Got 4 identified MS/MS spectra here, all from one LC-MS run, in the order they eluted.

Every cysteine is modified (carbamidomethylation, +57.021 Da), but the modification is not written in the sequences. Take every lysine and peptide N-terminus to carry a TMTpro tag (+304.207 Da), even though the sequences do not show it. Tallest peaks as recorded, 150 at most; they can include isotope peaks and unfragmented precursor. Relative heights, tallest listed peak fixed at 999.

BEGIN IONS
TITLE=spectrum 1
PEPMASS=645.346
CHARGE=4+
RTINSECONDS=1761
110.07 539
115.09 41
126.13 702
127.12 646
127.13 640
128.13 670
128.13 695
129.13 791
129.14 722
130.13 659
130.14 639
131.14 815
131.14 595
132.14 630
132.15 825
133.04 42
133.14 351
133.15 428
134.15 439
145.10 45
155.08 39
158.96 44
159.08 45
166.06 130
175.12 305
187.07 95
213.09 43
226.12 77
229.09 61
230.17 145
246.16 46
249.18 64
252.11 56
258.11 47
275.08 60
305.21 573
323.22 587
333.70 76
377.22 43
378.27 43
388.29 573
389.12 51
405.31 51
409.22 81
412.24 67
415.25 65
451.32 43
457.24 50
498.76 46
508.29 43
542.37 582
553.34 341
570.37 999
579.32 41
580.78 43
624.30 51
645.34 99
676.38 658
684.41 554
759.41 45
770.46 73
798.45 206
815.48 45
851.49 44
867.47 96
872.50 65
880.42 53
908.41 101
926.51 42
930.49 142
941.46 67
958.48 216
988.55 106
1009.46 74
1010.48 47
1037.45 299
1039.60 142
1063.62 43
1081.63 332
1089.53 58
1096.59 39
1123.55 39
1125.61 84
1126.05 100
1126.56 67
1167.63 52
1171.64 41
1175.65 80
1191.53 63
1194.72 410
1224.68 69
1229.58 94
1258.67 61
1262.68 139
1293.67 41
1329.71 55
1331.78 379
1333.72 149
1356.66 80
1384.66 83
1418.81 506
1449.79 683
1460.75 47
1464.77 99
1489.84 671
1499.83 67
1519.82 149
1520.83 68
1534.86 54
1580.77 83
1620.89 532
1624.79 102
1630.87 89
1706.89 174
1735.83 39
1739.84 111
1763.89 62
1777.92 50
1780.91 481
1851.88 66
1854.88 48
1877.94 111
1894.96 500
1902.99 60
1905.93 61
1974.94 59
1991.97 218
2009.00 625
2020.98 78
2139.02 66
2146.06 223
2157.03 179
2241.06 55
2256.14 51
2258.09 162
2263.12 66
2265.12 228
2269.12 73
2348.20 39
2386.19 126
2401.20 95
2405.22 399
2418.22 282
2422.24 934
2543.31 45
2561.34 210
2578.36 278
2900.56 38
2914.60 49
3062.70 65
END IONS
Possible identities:
1) KHNNCMASHLTPAVYAR (confidence 90%)
Fragment matches:
110.07 → immonium H
126.13 → tag reporter
127.12 → tag reporter
127.13 → tag reporter
128.13 → tag reporter
128.13 → tag reporter
129.13 → tag reporter
129.14 → tag reporter
130.13 → tag reporter
130.14 → tag reporter
131.14 → tag reporter
131.14 → tag reporter
132.14 → tag reporter
132.15 → tag reporter
133.04 → immonium C(cam)
133.14 → tag reporter
133.15 → tag reporter
134.15 → tag reporter
175.12 → y1
246.16 → y2
305.21 → whole tag
409.22 → y3
508.29 → y4
579.32 → y5
645.34 → parent++++
676.38 → y6
759.41 → y7-H2O
872.50 → y8-H2O
1096.59 → y10-H2O
1167.63 → y11-H2O
1262.68 → b5
1464.77 → b7
1902.99 → b11
2578.36 → parent

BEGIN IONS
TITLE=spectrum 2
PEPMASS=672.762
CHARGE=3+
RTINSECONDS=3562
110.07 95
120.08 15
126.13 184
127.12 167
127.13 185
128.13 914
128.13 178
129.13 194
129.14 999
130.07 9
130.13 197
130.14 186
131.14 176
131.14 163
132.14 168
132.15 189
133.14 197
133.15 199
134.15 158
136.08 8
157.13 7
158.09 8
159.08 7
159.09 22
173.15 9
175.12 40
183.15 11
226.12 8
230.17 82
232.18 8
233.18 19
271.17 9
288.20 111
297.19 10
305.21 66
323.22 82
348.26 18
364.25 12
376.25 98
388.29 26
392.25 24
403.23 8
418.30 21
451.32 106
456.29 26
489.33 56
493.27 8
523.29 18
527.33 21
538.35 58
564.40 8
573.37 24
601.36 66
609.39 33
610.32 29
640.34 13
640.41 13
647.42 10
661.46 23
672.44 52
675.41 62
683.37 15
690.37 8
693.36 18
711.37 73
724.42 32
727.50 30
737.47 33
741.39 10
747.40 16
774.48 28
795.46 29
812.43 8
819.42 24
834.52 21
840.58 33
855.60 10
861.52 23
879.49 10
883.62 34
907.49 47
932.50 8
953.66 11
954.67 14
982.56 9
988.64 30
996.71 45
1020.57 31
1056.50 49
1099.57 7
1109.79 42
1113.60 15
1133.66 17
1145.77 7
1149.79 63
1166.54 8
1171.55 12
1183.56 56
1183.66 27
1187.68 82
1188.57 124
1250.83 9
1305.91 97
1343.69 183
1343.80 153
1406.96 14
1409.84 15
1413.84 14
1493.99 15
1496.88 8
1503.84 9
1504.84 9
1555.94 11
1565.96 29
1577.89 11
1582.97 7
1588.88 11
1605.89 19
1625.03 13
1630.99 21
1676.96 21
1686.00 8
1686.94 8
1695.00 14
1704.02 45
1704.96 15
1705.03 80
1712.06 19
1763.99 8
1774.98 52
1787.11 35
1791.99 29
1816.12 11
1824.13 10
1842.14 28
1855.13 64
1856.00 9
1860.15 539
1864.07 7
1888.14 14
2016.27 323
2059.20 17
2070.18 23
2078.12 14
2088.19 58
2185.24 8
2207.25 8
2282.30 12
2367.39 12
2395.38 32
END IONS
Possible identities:
1) SMSTPVILKK (confidence 99%)
Fragment matches:
126.13 → tag reporter
127.12 → tag reporter
127.13 → tag reporter
128.13 → tag reporter
128.13 → tag reporter
129.13 → tag reporter
129.14 → tag reporter
130.13 → tag reporter
130.14 → tag reporter
131.14 → tag reporter
131.14 → tag reporter
132.14 → tag reporter
132.15 → tag reporter
133.14 → tag reporter
133.15 → tag reporter
134.15 → tag reporter
305.21 → whole tag
364.25 → a1
392.25 → b1
451.32 → y1
523.29 → b2
610.32 → b3
683.37 → a4
693.36 → b4-H2O
711.37 → b4
774.48 → b9-H2O++
879.49 → a6
883.62 → y2
907.49 → b6
996.71 → y3
1020.57 → b7
1109.79 → y4
1133.66 → b8
1305.91 → y6
1406.96 → y7
1493.99 → y8
1565.96 → b9
1625.03 → y9
2016.27 → parent
Apparently also in the isolation window: GMFTAEDLR (2+, m/z 672.35): y1 175.12, y2 288.20, y3 403.23, b2 493.27, b3 640.34, b4 741.39, b5 812.43, b7 1056.50

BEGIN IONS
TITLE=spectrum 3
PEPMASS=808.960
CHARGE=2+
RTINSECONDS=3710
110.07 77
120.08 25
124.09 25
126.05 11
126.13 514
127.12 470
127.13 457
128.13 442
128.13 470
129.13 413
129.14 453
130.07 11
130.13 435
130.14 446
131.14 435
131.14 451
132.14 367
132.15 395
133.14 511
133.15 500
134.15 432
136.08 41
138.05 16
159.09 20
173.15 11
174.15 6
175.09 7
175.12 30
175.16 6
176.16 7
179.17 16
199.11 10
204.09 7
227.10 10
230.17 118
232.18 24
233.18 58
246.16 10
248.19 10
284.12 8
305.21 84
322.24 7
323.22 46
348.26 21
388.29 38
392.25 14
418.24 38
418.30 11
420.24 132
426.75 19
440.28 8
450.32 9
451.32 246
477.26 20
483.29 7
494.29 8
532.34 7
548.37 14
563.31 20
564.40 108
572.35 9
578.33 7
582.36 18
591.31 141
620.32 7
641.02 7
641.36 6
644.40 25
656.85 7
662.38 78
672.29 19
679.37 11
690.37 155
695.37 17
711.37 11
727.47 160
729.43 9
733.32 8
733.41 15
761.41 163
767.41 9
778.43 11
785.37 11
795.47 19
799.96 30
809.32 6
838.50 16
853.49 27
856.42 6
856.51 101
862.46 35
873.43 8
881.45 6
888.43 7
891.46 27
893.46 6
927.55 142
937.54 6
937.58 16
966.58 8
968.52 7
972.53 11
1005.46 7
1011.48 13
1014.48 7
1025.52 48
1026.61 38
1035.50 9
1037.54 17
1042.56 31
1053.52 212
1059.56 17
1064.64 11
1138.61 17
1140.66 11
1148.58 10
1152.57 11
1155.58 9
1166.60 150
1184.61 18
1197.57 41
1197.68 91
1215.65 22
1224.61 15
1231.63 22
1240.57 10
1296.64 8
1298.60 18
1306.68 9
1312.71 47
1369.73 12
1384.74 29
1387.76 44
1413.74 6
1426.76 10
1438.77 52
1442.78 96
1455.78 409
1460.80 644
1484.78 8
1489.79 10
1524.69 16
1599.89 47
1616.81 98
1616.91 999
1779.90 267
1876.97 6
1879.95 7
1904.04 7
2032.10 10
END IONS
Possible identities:
1) DGNVAEYLK (confidence 99%)
Fragment matches:
126.13 → tag reporter
127.12 → tag reporter
127.13 → tag reporter
128.13 → tag reporter
128.13 → tag reporter
129.13 → tag reporter
129.14 → tag reporter
130.13 → tag reporter
130.14 → tag reporter
131.14 → tag reporter
131.14 → tag reporter
132.14 → tag reporter
132.15 → tag reporter
133.14 → tag reporter
133.15 → tag reporter
134.15 → tag reporter
136.08 → immonium Y
305.21 → whole tag
392.25 → a1
420.24 → b1
451.32 → y1
477.26 → b2
563.31 → a3
564.40 → y2
591.31 → b3
662.38 → a4
690.37 → b4
727.47 → y3
733.41 → a5
761.41 → b5
799.96 → parent-H2O++
838.50 → y4-H2O
856.51 → y4
873.43 → b6-NH3
927.55 → y5
1025.52 → a7
1026.61 → y6
1035.50 → b7-H2O
1053.52 → b7
1138.61 → a8
1140.66 → y7
1148.58 → b8-H2O
1166.60 → b8
1197.68 → y8
1616.91 → parent

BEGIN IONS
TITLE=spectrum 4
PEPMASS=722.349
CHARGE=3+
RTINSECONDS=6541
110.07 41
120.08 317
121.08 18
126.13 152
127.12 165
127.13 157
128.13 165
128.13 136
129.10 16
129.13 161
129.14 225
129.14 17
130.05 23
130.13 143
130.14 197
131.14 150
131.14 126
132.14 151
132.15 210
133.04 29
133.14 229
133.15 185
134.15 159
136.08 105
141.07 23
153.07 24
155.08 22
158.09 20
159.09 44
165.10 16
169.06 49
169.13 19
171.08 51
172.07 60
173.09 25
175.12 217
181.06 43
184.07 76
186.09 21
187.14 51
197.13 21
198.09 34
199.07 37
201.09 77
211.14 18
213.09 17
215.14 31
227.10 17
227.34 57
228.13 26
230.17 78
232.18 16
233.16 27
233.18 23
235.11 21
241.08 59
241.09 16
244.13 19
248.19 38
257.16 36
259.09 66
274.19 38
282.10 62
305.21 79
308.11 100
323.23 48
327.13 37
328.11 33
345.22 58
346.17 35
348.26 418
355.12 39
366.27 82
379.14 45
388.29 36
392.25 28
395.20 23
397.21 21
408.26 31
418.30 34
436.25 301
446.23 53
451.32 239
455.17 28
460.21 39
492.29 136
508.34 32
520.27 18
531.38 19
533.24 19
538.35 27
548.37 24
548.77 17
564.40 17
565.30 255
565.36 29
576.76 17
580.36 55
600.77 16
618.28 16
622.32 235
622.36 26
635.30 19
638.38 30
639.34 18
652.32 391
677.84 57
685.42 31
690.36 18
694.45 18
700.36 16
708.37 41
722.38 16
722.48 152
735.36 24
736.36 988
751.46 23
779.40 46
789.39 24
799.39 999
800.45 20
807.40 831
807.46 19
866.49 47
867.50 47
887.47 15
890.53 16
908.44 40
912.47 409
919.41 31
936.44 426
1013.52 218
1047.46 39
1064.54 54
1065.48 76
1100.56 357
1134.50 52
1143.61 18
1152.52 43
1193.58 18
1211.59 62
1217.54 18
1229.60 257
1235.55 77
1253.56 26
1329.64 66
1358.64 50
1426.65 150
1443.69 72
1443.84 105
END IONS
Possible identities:
1) MEGNAEESTLFCFAVR (confidence 99%)
Fragment matches:
120.08 → immonium F
121.08 → immonium F isotope
126.13 → tag reporter
127.12 → tag reporter
127.13 → tag reporter
128.13 → tag reporter
128.13 → tag reporter
129.13 → tag reporter
129.14 → tag reporter
129.14 → tag reporter
130.13 → tag reporter
130.14 → tag reporter
131.14 → tag reporter
131.14 → tag reporter
132.14 → tag reporter
132.15 → tag reporter
133.04 → immonium C(cam)
133.14 → tag reporter
133.15 → tag reporter
134.15 → tag reporter
158.09 → y1-NH3
172.07 → internal-GN
173.09 → internal-AE-CO
175.12 → y1
186.09 → internal-NA
187.14 → internal-TL-CO
197.13 → internal-TL-H2O
201.09 → internal-AE
215.14 → internal-TL
241.08 → internal-EE-H2O
257.16 → y2-NH3
259.09 → internal-EE
274.19 → y2
305.21 → whole tag
345.22 → y3
379.14 → internal-CFA
408.26 → a1
436.25 → b1
455.17 → internal-FCF
492.29 → y4
565.30 → b2
622.32 → b3
635.30 → y5-NH3
652.32 → y5
708.37 → a4
736.36 → b4
779.40 → a5
789.39 → b5-H2O
799.39 → y6
807.40 → b5
908.44 → a6
912.47 → y7
919.41 → b6-NH3
936.44 → b6
1013.52 → y8
1047.46 → b7-H2O
1065.48 → b7
1100.56 → y9
1134.50 → b8-H2O
1152.52 → b8
1211.59 → y10-H2O
1229.60 → y10
1235.55 → b9-H2O
1253.56 → b9
1358.64 → y11

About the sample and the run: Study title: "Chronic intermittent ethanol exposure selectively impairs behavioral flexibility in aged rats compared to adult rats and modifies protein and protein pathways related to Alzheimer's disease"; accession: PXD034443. Sample from Rattus norvegicus. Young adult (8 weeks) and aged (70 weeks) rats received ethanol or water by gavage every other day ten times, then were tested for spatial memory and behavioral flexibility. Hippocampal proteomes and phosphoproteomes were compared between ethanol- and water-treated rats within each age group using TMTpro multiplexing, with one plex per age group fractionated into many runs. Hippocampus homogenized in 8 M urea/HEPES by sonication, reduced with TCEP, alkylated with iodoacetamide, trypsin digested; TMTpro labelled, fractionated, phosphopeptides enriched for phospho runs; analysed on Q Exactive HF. Conditions of this sample: material: hippocampus; time: young adult (8 weeks old at start); tmt mix: ethanol gavage and water gavage rats; fraction: 23. Peptides were generated by digestion with trypsin. Mass spectrometer: Q Exactive HF.